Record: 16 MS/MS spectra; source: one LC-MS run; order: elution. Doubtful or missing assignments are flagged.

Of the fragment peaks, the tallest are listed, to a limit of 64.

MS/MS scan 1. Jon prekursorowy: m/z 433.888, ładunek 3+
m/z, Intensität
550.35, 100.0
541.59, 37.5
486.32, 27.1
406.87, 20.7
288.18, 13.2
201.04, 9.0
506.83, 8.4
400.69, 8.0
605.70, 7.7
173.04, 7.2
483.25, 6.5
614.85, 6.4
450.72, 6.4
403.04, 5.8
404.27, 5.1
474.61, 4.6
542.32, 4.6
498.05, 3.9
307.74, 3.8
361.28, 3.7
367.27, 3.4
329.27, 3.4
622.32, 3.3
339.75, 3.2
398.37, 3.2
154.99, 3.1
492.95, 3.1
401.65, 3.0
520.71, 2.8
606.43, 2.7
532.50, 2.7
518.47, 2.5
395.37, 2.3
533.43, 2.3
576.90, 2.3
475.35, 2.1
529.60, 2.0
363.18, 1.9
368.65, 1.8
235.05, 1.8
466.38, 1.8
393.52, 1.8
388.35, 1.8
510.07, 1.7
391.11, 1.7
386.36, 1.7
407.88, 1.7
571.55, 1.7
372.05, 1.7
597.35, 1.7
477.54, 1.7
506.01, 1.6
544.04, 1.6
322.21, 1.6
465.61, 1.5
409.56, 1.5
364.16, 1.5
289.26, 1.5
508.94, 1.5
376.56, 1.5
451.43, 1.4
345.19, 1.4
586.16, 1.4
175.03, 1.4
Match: AEQASSS[Formyl]KPPAAK
P(correct): 0.35
Lower-ranked matches: AEQAS[Formyl]SSKPPAAK [0.25]; AEQASS[Formyl]SKPPAAK [0.25]
Same sequence; the site is what is uncertain.
Species: Mus musculus
Assignments for the leading candidate:
y11++: 550.35
b11++: 541.59
y10++: 486.32
y8++: 406.87
b2: 201.04
a2: 173.04
y5: 483.25
y12++: 614.85
y9++: 450.72

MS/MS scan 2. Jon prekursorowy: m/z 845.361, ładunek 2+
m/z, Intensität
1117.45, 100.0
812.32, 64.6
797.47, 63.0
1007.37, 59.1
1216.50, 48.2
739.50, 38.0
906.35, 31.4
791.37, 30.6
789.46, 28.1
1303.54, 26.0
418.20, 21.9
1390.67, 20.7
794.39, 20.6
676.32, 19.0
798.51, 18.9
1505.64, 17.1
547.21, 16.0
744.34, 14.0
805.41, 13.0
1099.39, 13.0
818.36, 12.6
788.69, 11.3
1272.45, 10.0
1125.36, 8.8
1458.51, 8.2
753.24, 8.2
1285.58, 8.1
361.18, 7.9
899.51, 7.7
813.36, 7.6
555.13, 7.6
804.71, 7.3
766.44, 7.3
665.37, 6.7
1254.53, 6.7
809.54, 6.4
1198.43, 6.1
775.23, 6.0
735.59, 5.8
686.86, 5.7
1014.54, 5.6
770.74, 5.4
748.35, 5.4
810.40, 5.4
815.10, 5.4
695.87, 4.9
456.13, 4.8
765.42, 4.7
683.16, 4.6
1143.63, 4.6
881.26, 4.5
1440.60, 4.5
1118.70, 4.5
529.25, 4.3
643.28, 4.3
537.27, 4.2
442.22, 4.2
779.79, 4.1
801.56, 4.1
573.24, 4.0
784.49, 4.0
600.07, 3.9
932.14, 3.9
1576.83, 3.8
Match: no reliable match

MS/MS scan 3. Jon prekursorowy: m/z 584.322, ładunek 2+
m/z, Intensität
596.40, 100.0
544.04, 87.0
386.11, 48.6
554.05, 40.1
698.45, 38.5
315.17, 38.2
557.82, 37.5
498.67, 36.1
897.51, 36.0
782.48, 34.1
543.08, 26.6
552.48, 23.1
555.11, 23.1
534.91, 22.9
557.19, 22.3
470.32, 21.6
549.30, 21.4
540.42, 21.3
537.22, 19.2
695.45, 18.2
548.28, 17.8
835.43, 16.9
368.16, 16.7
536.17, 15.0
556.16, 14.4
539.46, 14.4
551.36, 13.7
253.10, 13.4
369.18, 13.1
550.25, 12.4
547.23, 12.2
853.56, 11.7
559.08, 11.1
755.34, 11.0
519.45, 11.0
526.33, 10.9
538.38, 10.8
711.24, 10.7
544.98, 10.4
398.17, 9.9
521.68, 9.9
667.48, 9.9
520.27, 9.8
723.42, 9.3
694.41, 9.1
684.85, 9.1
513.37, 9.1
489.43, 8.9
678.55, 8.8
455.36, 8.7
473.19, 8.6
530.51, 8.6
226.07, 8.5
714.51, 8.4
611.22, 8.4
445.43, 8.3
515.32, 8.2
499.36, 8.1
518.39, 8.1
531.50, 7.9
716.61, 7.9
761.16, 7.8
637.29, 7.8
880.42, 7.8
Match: [Formyl]-NKDSVPLAPAK
P(correct): 0.85
Lower-ranked matches: something unlisted [0.15]
Formula: C51H86N14O17
Theoretical neutral mass: 1166.6295 Da
Cleavages seen: 7 of 10
Assignments:
y6: 596.40
b3 or y4: 386.11
y3: 315.17
y9: 897.51
y8: 782.48
y7: 695.45
b8-H2O: 835.43
b3-H2O: 368.16
b2-H2O: 253.10
y10++: 513.37
b4: 473.19
y5: 499.36
y9-NH3: 880.42

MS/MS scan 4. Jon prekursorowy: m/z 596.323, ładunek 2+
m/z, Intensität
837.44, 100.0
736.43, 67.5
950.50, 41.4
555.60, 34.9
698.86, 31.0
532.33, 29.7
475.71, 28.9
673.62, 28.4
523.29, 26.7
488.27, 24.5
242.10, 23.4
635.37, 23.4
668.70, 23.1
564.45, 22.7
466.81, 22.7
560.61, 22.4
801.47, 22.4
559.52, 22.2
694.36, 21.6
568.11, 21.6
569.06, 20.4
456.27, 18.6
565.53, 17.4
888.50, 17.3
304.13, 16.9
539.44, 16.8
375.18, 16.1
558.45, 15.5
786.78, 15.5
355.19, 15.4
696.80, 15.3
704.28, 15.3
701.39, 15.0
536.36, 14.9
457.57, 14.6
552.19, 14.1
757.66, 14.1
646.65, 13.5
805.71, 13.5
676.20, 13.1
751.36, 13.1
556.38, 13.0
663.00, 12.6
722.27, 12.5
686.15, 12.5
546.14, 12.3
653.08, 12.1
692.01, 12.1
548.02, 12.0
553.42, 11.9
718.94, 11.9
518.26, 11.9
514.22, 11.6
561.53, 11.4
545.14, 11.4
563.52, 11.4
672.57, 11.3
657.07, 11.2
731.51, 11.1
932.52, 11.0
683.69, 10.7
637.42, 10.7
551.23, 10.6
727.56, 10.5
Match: GAILTTM[Oxidation]LAT[Formyl]R
P(correct): 0.90
Lower-ranked matches: n/a
Formula: C50H90N14O17S
Theoretical neutral mass: 1190.6329 Da
Cleavages seen: 8 of 10
Assignments:
y7: 837.44
y6: 736.43
y8: 950.50
y9++: 532.33
y8++: 475.71
y4: 488.27
b3: 242.10
y5: 635.37
b5: 456.27
b9: 888.50
y2: 304.13
y3: 375.18
b4: 355.19
b7: 704.28
y8-H2O: 932.52

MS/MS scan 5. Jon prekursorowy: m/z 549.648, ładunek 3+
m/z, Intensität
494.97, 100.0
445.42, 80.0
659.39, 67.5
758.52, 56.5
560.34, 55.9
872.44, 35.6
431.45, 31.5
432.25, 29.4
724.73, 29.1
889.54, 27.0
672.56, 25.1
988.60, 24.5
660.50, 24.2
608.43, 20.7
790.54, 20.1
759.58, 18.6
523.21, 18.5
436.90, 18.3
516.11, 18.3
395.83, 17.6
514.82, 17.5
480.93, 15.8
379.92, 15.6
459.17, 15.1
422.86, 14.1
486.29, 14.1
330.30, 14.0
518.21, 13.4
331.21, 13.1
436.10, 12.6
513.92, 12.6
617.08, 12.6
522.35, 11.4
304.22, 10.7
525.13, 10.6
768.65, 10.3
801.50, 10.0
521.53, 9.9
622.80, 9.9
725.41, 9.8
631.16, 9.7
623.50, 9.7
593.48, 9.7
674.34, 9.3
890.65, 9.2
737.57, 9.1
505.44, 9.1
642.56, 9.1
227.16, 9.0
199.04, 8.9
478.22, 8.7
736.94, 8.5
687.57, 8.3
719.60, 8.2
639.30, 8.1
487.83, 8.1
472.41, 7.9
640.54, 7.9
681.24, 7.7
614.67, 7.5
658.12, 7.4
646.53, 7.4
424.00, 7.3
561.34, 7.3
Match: GLLHGLQAVVVQQER
P(correct): 0.99
Lower-ranked matches: n/a
Formula: C72H123N23O21
Theoretical neutral mass: 1645.9264 Da
Cleavages seen: 8 of 14
Species: Mus musculus
Termini: one end was not made by the enzyme
Assignments:
b10++: 494.97
b9++: 445.42
y5: 659.39
y6: 758.52
y4: 560.34
y3: 432.25
b9: 889.54
b13++: 672.56
b10: 988.60
y5 isotope: 660.50
b12++: 608.43
b8: 790.54
y6 isotope: 759.58
b8++: 395.83
y6++: 379.92
y2: 304.22
b9 isotope: 890.65
b5: 478.22
b14++: 736.94
y4 isotope: 561.34

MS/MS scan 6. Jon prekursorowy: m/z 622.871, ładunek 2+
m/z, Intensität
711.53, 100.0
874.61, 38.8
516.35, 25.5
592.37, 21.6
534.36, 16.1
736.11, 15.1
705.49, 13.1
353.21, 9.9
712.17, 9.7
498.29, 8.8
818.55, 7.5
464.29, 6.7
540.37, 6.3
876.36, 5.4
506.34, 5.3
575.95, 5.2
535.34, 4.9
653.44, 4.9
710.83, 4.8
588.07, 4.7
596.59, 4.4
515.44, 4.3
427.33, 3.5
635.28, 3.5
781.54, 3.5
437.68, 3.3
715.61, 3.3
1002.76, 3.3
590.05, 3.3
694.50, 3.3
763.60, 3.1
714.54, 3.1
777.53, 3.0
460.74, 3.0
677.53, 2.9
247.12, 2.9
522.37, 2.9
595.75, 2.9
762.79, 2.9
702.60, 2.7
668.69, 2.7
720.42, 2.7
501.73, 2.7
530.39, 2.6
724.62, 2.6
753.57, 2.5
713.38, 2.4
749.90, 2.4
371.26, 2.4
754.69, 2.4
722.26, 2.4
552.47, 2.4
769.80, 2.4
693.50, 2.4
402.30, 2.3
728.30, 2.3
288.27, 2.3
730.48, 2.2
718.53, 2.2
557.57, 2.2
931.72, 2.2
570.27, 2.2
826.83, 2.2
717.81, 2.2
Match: [Formyl]-ITKYPVLINR
P(correct): 0.85
Lower-ranked matches: something unlisted [0.15]
Formula: C58H97N15O15
Theoretical neutral mass: 1243.7289 Da
Cleavages seen: 5 of 9
Assignments:
y6: 711.53
y7: 874.61
b4-H2O: 516.35
b4: 534.36
b3-H2O: 353.21
y4-NH3: 498.29
a4: 506.34
b4 isotope: 535.34
y4: 515.44
y8: 1002.76
y6-NH3: 694.50
b3: 371.26
y3: 402.30
b6: 730.48

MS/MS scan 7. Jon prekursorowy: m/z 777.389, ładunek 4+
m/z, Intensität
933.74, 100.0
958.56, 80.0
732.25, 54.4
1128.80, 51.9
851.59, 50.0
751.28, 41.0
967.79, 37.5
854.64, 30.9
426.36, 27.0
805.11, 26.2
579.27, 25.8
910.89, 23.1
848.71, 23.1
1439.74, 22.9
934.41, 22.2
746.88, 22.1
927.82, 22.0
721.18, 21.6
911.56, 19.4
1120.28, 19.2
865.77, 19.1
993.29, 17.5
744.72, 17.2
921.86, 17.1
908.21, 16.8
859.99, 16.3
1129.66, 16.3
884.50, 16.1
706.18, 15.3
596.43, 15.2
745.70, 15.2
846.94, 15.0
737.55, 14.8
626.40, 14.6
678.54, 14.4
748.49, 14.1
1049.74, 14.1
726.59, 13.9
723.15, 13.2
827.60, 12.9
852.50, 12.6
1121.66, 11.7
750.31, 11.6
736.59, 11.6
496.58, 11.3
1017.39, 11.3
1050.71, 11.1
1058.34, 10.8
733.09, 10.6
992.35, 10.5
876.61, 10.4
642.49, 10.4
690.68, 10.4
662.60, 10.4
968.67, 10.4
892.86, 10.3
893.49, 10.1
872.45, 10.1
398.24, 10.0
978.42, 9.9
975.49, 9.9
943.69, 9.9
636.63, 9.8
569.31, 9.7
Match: [Formyl]-HGSGSGGPDLVQYQPQHGPGLSAPQGLAPLR
P(correct): 0.20
Lower-ranked matches: HGS[Formyl]GSGGPDLVQYQPQHGPGLSAPQGLAPLR [0.10]; HGSGS[Formyl]GGPDLVQYQPQHGPGLSAPQGLAPLR [0.10]; something unlisted [0.60]
Same sequence; the site is what is uncertain.
Assignments for the leading candidate:
b23++: 1128.80
y8: 851.59
y17++: 848.71
b20++: 993.29
y6: 626.40
y8 isotope: 852.50
y20++: 1058.34
b11: 992.35
b13++: 642.49
b10: 893.49
b30+++: 978.42
y5: 569.31

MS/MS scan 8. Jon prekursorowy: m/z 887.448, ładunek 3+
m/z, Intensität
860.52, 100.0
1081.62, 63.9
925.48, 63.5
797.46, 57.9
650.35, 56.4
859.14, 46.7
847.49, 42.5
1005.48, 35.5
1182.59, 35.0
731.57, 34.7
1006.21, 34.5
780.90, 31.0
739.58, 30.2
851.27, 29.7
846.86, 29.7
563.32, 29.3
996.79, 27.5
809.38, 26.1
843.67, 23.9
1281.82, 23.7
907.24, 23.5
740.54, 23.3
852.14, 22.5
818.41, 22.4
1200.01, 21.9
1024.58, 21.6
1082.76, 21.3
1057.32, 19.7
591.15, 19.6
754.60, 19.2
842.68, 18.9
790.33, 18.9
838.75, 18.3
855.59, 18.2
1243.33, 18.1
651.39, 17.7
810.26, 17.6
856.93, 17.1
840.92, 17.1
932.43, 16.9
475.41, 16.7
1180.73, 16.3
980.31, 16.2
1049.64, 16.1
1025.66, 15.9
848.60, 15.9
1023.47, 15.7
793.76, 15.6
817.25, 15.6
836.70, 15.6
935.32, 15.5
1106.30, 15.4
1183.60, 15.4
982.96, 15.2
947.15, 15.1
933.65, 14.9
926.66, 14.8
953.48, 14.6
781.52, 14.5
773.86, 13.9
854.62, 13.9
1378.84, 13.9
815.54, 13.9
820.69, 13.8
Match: SLTAAFYGDKQPVTVGVQFSSDVSR isolated at M+1
P(correct): 0.90
Lower-ranked matches: n/a
Formula: C118H183N31O39
Theoretical neutral mass: 2658.3289 Da
Cleavages seen: 11 of 24
Assignments:
y10: 1081.62
y8: 925.48
y7: 797.46
y6: 650.35
b19++: 1005.48
b11: 1182.59
b14-H2O++: 731.57
b15-H2O++ or y22-H2O+++: 780.90
y14++: 739.58
y5: 563.32
y12: 1281.82
b16++: 818.41
y9: 1024.58
y10 isotope: 1082.76
b24++: 1243.33
y6 isotope: 651.39
y11: 1180.73
y9 isotope: 1025.66
b11 isotope: 1183.60
y8 isotope: 926.66
y18++: 953.48
b13: 1378.84

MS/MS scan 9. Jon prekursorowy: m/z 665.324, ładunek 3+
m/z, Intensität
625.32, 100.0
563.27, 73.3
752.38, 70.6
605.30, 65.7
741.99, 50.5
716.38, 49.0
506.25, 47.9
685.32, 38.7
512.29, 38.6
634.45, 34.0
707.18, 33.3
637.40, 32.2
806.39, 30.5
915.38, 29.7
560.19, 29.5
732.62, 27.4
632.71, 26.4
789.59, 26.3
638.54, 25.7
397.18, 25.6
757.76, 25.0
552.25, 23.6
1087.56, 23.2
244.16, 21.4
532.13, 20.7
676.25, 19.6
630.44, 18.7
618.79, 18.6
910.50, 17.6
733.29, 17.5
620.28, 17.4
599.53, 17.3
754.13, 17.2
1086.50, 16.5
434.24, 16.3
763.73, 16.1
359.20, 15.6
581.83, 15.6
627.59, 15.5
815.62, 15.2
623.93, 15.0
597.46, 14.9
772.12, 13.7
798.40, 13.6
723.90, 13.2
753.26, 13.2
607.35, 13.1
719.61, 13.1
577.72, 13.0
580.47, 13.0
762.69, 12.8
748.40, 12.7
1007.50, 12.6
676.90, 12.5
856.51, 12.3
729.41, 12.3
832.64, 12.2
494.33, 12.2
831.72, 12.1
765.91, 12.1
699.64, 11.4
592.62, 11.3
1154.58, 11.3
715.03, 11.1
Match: LGDLLISQFS[Formyl]GSNAEQMR
P(correct): 0.60
Lower-ranked matches: LGDLLISQFSGS[Formyl]NAEQMR [0.25]
Same sequence; the site is what is uncertain.
Assignments for the leading candidate:
b6: 625.32
y4: 563.27
y13++: 741.99
b14++: 716.38
y12++: 685.32
b5: 512.29
y5: 634.45
b17++: 910.50
y3: 434.24
b12++: 623.93
b15-H2O++: 772.12
y14++: 798.40
b6-H2O: 607.35
y10++: 577.72
b11++: 580.47
y6: 748.40
y9: 1007.50
b9++ or b5-H2O: 494.33
y10: 1154.58

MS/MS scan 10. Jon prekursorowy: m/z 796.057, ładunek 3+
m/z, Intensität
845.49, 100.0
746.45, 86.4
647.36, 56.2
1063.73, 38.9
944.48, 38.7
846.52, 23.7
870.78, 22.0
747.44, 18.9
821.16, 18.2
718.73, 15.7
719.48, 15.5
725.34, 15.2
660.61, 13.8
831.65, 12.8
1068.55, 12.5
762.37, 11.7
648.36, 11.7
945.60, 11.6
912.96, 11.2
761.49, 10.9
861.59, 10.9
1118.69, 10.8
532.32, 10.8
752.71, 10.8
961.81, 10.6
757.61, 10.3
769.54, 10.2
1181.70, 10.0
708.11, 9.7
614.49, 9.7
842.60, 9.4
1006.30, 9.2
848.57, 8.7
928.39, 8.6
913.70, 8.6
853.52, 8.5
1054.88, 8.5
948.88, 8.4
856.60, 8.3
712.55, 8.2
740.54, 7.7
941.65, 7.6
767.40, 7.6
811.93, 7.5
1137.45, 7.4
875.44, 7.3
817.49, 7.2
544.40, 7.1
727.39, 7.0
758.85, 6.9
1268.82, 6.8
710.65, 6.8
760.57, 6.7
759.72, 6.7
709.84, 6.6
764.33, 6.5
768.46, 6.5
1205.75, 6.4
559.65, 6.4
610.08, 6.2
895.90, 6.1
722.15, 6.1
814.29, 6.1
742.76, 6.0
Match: IFDDAYKSQLSC[Propionamide]VVVDDIER
P(correct): 0.90
Lower-ranked matches: n/a
Formula: C104H164N26O36S
Theoretical neutral mass: 2385.1522 Da
Cleavages seen: 13 of 19
Assignments:
y7: 845.49
y6: 746.45
y5: 647.36
y18++: 1063.73
y8: 944.48
y7 isotope: 846.52
b15++: 870.78
y6 isotope: 747.44
b14++: 821.16
b6: 725.34
y14++: 831.65
b9: 1068.55
b13-H2O++: 762.37
y5 isotope: 648.36
y8 isotope: 945.60
y15++: 912.96
b15-H2O++: 861.59
y9: 1118.69
y4: 532.32
b10: 1181.70
y17++: 1006.30
b7: 853.52
y13++: 767.40
b14-H2O++: 811.93
y10: 1205.75

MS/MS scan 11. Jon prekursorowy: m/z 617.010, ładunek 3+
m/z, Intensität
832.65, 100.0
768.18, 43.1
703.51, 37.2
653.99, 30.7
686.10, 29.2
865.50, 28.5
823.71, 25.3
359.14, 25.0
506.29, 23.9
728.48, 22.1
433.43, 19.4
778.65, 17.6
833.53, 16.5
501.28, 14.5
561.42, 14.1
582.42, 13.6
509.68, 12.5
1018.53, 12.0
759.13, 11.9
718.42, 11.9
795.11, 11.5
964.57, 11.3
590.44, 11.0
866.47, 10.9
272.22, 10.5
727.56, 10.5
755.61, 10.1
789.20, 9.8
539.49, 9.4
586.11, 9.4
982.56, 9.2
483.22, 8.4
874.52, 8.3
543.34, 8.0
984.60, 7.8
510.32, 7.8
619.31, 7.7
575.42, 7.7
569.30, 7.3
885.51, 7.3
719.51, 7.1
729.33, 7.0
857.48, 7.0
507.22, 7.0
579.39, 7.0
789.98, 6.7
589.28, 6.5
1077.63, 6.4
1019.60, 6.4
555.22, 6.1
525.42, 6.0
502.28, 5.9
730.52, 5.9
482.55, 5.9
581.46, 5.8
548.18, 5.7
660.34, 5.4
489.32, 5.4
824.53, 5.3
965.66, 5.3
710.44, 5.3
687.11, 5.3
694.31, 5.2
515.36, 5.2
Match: GKEEVASALVHILQST[Dehydrated]GK
P(correct): 0.55
Lower-ranked matches: GKEEVASALVHILQS[Dehydrated]TGK [0.30]; something unlisted [0.15]
Same sequence; the site is what is uncertain.
Assignments for the leading candidate:
y16++: 832.65
y15++: 768.18
y14++: 703.51
y13++: 653.99
y8: 865.50
b16++ or y16-H2O++: 823.71
y7: 728.48
y8++: 433.43
b11++: 561.42
y15-H2O++: 759.13
y9: 964.57
y8 isotope: 866.47
b5++: 272.22
y10++: 539.49
y9++: 483.22
b5: 543.34
b10: 984.60
b9: 885.51
y7 isotope: 729.33
y10: 1077.63
y9 isotope: 965.66
y7-H2O: 710.44

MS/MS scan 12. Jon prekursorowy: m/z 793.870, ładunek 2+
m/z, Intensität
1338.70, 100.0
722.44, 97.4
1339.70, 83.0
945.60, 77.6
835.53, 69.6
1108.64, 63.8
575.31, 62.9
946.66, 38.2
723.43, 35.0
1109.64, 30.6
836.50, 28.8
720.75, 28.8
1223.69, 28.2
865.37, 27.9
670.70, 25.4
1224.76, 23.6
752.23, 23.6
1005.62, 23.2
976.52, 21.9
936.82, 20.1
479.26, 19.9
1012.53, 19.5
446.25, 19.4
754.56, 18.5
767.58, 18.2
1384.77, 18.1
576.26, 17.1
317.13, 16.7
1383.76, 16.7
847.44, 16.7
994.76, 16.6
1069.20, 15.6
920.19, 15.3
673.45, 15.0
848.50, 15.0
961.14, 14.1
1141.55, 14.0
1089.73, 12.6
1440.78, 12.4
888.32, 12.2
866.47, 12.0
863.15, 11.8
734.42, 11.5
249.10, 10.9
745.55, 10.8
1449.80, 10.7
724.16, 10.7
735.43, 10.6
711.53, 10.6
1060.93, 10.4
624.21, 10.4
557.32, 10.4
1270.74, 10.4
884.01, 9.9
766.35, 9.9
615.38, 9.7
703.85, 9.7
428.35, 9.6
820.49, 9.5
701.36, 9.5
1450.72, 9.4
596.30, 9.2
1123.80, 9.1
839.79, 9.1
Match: unidentified

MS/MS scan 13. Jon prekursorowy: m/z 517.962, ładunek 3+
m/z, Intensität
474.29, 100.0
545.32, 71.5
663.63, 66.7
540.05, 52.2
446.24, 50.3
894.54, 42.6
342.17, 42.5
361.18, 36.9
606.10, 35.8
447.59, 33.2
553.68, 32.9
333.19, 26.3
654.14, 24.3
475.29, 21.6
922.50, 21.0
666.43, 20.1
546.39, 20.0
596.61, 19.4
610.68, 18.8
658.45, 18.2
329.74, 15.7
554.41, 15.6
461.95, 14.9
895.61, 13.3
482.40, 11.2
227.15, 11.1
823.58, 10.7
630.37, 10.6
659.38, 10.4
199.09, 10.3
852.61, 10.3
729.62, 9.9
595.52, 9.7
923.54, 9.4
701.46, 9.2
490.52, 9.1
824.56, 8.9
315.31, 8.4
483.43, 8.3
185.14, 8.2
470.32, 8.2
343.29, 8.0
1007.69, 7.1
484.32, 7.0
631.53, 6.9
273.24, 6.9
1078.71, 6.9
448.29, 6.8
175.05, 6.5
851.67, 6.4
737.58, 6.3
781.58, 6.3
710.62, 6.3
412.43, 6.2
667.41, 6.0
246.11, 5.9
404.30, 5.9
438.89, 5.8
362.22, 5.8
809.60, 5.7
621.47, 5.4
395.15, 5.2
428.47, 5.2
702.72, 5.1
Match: LLDPSSPLALALS[Formyl]AR
P(correct): 0.85
Lower-ranked matches: something unlisted [0.15]
Formula: C69H118N18O22
Theoretical neutral mass: 1550.8668 Da
Cleavages seen: 10 of 14
Assignments:
y4: 474.29
y5: 545.32
y13++: 663.63
b11++: 540.05
b9: 894.54
b3: 342.17
y3: 361.18
y12++: 606.10
b9++: 447.59
b13++: 654.14
y4 isotope: 475.29
y5 isotope: 546.39
b12++: 596.61
y6: 658.45
y6++: 329.74
b9 isotope: 895.61
b2: 227.15
b8: 823.58
y9++: 470.32
b10: 1007.69
y5++: 273.24
b11: 1078.71
y1: 175.05
b8++: 412.43
y2: 246.11
b9-H2O++: 438.89
y3 isotope: 362.22

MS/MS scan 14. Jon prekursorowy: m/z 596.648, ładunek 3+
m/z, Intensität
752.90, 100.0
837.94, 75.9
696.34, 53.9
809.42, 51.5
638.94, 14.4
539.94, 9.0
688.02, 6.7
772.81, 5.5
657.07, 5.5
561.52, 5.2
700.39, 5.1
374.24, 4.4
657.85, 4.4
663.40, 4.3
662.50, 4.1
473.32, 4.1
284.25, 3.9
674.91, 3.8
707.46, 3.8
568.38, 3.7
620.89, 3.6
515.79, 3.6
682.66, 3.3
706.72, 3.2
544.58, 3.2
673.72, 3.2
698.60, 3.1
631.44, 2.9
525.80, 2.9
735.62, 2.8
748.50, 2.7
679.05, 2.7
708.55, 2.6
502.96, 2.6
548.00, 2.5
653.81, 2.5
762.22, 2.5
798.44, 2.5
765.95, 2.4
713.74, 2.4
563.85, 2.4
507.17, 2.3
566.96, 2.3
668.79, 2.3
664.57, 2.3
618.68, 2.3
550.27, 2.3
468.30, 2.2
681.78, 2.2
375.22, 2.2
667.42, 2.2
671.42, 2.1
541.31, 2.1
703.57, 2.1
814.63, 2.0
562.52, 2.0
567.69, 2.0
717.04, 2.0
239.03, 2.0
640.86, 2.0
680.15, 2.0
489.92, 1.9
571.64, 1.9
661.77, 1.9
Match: LGILDLLDEE[Methyl]C[Carbamidomethyl]KMPK
P(correct): 0.40
Lower-ranked matches: LGILDLLDE[Methyl]EC[Carbamidomethyl]KMPK [0.40]; LGILDLLD[Methyl]EEC[Carbamidomethyl]KMPK [0.10]; something unlisted [0.10]
Same sequence; the site is what is uncertain.
Assignments for the leading candidate:
y12++: 752.90
y14++: 837.94
y11++: 696.34
y13++: 809.42
y10++: 638.94
y13+++: 539.94
y5: 663.40
b3: 284.25
y5 isotope: 664.57

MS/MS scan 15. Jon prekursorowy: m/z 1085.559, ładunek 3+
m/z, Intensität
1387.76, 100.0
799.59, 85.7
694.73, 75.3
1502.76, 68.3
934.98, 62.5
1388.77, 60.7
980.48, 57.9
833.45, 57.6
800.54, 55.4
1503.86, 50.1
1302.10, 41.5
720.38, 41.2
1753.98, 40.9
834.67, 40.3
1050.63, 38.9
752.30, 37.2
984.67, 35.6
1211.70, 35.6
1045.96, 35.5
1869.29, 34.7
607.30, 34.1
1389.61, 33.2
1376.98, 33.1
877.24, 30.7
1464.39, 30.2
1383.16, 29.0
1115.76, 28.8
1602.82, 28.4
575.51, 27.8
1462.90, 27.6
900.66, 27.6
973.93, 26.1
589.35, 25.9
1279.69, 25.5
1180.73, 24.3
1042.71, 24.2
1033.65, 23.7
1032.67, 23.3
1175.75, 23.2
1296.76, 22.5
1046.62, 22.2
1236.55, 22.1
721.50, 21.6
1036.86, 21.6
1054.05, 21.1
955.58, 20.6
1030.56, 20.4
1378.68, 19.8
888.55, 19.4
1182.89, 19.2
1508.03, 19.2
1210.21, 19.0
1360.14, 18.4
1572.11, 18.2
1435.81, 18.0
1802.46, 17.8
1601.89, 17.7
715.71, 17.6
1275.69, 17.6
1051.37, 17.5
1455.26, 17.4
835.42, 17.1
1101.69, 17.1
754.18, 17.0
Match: [Formyl]-HNIVDILFVKDLAFVDPDDC[Carbamidomethyl]TPLLTVTR
P(correct): 0.35
Lower-ranked matches: something unlisted [0.65]
Assignments:
y12: 1387.76
y7: 799.59
y13: 1502.76
b16++: 934.98
y12 isotope: 1388.77
b8: 980.48
b7: 833.45
y7 isotope: 800.54
y13 isotope: 1503.86
b6: 720.38
y21++: 1211.70
b5: 607.30
b15++: 877.24
y8: 900.66
y5: 589.35
y10: 1175.75
b6 isotope: 721.50
y27+++: 1030.56
b12: 1435.81
y14: 1601.89
b13++: 754.18

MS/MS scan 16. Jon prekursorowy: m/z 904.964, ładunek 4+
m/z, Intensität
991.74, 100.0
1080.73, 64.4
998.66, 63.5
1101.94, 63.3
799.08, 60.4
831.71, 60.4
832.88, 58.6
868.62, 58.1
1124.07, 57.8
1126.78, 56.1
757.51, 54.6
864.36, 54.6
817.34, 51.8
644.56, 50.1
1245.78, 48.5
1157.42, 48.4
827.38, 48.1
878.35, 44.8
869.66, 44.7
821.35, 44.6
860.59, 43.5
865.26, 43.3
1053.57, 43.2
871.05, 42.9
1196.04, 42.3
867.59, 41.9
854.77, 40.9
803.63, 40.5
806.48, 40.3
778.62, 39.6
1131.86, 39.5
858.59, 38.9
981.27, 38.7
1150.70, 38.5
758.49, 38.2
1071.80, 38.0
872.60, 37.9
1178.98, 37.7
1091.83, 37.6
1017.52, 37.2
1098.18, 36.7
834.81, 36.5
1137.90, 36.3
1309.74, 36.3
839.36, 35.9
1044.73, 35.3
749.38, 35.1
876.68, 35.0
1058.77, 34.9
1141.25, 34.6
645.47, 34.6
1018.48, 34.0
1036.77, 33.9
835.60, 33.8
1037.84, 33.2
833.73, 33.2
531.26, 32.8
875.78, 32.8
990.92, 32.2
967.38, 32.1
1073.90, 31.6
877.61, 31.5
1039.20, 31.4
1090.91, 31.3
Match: IDNADELLESFLEGFHDESTQVQLQLLTAIVK isolated at M+1
P(correct): 0.40
Lower-ranked matches: something unlisted [0.60]
Assignments:
y9: 998.66
y10: 1126.78
y7: 757.51
y6: 644.56
b22++: 1245.78
b21++: 1196.04
b23++: 1309.74
y5: 531.26

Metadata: The study covers Mus musculus and Rattus norvegicus. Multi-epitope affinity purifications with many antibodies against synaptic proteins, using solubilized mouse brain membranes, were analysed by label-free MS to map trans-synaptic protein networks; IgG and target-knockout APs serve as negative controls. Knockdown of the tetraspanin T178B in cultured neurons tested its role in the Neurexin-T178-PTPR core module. Sample conditions: material: brain membrane fraction; genotype: NRX3 knockout; treatment: affinity purification with anti-NRX3; method: Orbitrap Elite, CID top10. Cleaved with trypsin. How were the ions fragmented? By CID. Fragment m/z values are accurate only to about 0.5.